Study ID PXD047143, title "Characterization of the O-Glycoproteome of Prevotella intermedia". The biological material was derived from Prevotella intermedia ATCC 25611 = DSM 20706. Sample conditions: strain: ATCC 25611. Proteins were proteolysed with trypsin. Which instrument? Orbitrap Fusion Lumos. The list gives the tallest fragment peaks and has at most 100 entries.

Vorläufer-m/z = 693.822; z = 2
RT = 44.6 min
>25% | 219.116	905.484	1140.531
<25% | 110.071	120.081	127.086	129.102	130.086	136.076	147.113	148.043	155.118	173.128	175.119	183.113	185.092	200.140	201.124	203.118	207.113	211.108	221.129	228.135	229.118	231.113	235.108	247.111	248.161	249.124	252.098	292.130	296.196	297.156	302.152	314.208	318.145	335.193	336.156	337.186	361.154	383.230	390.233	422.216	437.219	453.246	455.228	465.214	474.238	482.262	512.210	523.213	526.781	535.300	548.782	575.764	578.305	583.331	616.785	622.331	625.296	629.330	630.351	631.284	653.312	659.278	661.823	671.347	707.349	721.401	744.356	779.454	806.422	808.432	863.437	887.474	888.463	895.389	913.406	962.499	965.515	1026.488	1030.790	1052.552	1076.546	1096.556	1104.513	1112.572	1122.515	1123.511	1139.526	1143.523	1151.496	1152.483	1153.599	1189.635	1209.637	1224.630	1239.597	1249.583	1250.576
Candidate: M(ox)VNLH(ox)DYFSTK (0.70)
Measured neutral mass: 1385.629 Da
Fragment matches:
imm H 110.071
imm F 120.081
y1-H2O 129.102
y1-NH3 130.086
imm Y 136.076
y1 147.113
b2-CH4SO 183.113
a2 219.116
b2 247.111
y2 248.161
b3-CH4SO 297.156
internal FST-H2O 318.145
y3 335.193
internal FST 336.156
b3 361.154
b4 474.238
y4 482.262
p-CH4SO 2+ 661.823
y7-H2O 895.389
y7 913.406
y8 1026.488
y9-H2O 1122.515
y9-NH3 1123.511
y9 1140.531
y10 1239.597